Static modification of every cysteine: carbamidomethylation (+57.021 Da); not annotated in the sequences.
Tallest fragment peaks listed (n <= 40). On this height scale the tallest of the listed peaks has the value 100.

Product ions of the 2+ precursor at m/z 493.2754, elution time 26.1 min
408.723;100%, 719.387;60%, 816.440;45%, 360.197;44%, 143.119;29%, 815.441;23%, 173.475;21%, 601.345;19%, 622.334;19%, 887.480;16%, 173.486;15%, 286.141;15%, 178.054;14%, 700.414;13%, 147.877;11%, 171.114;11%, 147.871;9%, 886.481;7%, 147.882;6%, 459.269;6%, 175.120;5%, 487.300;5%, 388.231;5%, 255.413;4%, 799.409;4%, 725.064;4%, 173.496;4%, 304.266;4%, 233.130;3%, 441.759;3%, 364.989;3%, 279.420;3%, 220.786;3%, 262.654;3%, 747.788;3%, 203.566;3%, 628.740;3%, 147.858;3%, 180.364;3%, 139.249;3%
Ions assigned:
175.120 y1
388.231 y3
487.300 y4
601.345 y5
700.414 y6
815.441 y7
886.481 y8
171.114 b2
286.141 b3
143.119 a2
Potential peptides:
1) VADVNVVNR (high)
Elemental formula: C41H72N14O14 | Calculated mass: 984.5352 Da | Precursor mass error: +1.0 ppm | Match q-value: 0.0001 | From protein: Large ribosomal subunit protein uL23 (rplW, Q72CH8) | Species: Nitratidesulfovibrio vulgaris | Measured neutral mass: 984.536 Da | Residues whose order the peaks leave open: V7-N8
Probable second peptide in the scan: AVPPYVQGR [z=2] - y4 459.269, y5 622.334, y6 719.387, y7 816.440

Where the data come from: Species: Nitratidesulfovibrio vulgaris str. Hildenborough. Conditions of this sample: strain: Hildenborough DSM 644; material: whole cell pellet; treatment: no sulfamethoxazole; dose: 0 µM; medium: hydrogen, acetate, sulfate; time: day 31, late stationary phase; extract: tryptic digest of crude extract. Digestion: trypsin. The fragmentation method was HCD, and the measurements were made on Orbitrap Fusion.